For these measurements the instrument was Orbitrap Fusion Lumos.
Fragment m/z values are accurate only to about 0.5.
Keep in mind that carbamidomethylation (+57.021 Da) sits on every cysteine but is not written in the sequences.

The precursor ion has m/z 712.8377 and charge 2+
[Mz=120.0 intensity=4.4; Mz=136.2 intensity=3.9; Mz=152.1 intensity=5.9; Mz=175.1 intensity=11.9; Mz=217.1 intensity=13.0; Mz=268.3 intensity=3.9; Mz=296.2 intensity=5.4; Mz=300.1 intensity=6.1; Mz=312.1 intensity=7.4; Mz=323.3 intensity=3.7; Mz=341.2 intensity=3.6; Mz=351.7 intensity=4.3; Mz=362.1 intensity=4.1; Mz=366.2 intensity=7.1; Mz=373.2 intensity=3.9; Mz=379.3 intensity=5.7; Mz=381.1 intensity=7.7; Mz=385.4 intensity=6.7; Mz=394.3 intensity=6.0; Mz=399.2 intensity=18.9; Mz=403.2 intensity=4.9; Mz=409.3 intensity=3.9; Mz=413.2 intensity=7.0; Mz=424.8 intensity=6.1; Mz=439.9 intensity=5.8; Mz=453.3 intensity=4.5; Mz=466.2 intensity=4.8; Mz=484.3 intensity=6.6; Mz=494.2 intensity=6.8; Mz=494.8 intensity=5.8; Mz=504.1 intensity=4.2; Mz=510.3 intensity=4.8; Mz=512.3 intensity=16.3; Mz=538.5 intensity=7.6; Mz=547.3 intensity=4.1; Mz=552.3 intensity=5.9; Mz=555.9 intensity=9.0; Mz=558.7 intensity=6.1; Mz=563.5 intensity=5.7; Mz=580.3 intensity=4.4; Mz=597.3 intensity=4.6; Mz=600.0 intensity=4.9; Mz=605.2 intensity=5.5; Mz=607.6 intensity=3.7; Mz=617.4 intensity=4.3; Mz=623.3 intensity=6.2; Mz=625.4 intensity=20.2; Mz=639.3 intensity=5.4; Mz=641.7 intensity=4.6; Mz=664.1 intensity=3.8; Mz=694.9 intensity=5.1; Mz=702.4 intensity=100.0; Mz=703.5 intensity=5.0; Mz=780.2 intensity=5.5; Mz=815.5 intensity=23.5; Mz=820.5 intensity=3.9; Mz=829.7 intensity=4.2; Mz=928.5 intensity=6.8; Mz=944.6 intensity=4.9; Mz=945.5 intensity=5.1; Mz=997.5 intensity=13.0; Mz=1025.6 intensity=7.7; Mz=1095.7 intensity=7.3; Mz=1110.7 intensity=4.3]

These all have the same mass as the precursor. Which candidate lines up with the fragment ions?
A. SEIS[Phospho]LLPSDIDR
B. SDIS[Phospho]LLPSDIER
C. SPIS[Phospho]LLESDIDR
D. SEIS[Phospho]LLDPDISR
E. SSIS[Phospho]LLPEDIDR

A, sequence SEIS[Phospho]LLPSDIDR. Matches among the b and y ions: 10 for A, 2 for B, 4 for C, 8 for D and 3 for E.

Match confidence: almost certain, 99%
Ions assigned: 175.1 (y1+) | 403.2 (y3+) | 605.2 (y5+) | 702.4 (y6+) | 815.5 (y7+) | 928.5 (y8+) | 217.1 (b2+) | 820.5 (b7+) | 997.5 (y9-H3PO4+) | 1110.7 (y10-H3PO4+) | 555.9 (y10-H3PO4++) | 312.1 (b3-H2O+) | 399.2 (b4-H3PO4+) | 512.3 (b5-H3PO4+) | 625.4 (b6-H3PO4+) | 703.5 (y6+ 13C)